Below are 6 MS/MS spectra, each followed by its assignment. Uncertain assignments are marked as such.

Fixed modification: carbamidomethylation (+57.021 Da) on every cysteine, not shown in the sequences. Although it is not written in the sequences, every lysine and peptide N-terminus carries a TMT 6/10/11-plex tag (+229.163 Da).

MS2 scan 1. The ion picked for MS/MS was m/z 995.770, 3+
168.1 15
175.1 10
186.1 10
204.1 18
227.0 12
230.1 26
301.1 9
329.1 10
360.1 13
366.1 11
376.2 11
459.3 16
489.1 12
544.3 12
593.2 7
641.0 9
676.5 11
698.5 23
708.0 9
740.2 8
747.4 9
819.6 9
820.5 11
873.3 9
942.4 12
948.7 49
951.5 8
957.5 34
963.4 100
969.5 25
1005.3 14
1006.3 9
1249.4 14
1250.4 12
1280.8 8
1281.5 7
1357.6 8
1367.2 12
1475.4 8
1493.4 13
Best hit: VTS[Phospho]FRDLIHDQDEDEEEEEGQR [fair]; alternatively VT[Phospho]SFRDLIHDQDEDEEEEEGQR [speculative]
The peaks do not settle the modification site.
Annotation (first sequence):
- 175.1: y1
- 301.1: a1
- 329.1: b1
- 360.1: y3
- 459.3: b6-H3PO4++
- 489.1: y4
- 641.0: b9-H3PO4++
- 698.5: b10-H3PO4++
- 747.4: b10++ or y6
- 942.4: b14-H3PO4++
- 963.4: p-H3PO4+++
- 1005.3: y8
- 1006.3: y8 isotope
- 1249.4: y10
- 1250.4: y10 isotope
- 1357.6: b21-H3PO4++

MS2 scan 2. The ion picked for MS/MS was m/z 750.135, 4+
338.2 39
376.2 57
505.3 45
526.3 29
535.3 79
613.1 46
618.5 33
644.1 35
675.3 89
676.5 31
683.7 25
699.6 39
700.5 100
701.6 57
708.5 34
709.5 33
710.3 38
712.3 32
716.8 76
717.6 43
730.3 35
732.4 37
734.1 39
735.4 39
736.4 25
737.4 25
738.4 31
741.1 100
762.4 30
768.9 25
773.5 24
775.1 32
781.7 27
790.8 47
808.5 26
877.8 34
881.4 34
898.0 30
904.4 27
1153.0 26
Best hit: TPS[Phospho]PLVLEGTIEQSS[Phospho]PPLSPTTK [tentative]; alternatively T[Phospho]PSPLVLEGTIEQSS[Phospho]PPLSPTTK [speculative]; alternatively TPS[Phospho]PLVLEGT[Phospho]IEQSSPPLSPTTK [speculative]; alternatively T[Phospho]PS[Phospho]PLVLEGTIEQSSPPLSPTTK [speculative]
The peaks do not settle the modification site.
Annotation (first sequence):
- 376.2: y1
- 675.3: y4
- 676.5: y4 isotope
- 762.4: y5
- 790.8: y12++
- 881.4: b14++
- 898.0: y14++
- 904.4: b6
- 1153.0: b19-H2O++ or y20-H3PO4++

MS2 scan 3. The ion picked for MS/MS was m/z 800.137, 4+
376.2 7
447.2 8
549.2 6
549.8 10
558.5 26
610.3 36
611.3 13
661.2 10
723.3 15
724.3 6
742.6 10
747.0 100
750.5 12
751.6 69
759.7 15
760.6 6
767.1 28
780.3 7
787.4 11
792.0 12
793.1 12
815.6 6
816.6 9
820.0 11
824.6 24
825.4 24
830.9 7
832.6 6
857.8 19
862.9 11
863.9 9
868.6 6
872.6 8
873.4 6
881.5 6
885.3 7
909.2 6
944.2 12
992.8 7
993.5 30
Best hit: unidentified

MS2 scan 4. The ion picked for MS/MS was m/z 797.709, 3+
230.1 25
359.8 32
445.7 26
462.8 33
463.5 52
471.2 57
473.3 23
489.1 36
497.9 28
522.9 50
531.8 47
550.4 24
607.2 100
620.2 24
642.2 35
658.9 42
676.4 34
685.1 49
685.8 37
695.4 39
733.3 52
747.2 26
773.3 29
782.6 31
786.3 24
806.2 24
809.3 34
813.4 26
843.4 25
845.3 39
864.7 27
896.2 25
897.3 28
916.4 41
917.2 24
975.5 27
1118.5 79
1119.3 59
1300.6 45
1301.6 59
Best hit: LQWDGSSDLS[Phospho]PSDSGSSK [speculative]; alternatively LQWDGSSDLSPSDS[Phospho]GSSK [speculative]; alternatively LQWDGSSDLSPS[Phospho]DSGSSK [speculative]
The peaks do not settle the modification site.
Annotation (first sequence):
- 463.5: y2
- 471.2: b2
- 531.8: y9-H3PO4++
- 550.4: y3
- 607.2: y4
- 773.3: y13-NH3++ or y13-H2O++
- 809.3: y6
- 896.2: y7
- 916.4: b6
- 975.5: y8-H2O or a7
- 1118.5: b8
- 1300.6: b10-H3PO4

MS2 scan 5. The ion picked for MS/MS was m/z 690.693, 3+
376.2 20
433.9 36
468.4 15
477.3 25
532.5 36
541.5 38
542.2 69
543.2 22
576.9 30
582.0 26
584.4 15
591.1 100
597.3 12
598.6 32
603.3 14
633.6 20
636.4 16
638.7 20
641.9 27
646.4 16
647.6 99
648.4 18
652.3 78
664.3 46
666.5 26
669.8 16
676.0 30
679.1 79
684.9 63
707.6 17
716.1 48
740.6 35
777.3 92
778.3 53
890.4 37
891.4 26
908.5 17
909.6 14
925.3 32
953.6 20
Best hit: SRS[Phospho]PESQVIGENTK [fair]; alternatively SRSPES[Phospho]QVIGENTK [speculative]
The peaks do not settle the modification site.
Annotation (first sequence):
- 376.2: y1
- 433.9: b5++
- 477.3: y2
- 541.5: b7++
- 542.2: b3-H3PO4 or b8-H3PO4++
- 591.1: b8++ or y3
- 598.6: b9-H3PO4++
- 603.3: y9++
- 647.6: b9++
- 676.0: b10++
- 684.9: p-H2O+++
- 716.1: y11++
- 740.6: b11++
- 777.3: y5
- 778.3: y5 isotope
- 890.4: y6
- 891.4: y6 isotope

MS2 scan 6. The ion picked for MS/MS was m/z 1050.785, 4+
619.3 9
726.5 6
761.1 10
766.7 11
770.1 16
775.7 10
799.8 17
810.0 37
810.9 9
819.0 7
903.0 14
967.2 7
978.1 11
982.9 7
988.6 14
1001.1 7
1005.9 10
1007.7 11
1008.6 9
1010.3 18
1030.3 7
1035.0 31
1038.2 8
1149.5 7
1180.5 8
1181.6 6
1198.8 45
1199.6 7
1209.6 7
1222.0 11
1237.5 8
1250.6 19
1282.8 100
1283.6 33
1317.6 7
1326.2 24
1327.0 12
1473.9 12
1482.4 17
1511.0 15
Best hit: unknown

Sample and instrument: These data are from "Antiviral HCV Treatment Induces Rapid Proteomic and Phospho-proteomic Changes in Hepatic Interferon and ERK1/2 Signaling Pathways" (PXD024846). Origin (species): Homo sapiens. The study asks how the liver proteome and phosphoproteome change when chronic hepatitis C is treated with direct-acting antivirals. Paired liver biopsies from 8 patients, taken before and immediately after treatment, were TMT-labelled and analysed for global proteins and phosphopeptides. The instrument used was Orbitrap Fusion. Low-resolution MS/MS; allow 0.5 m/z on fragment masses.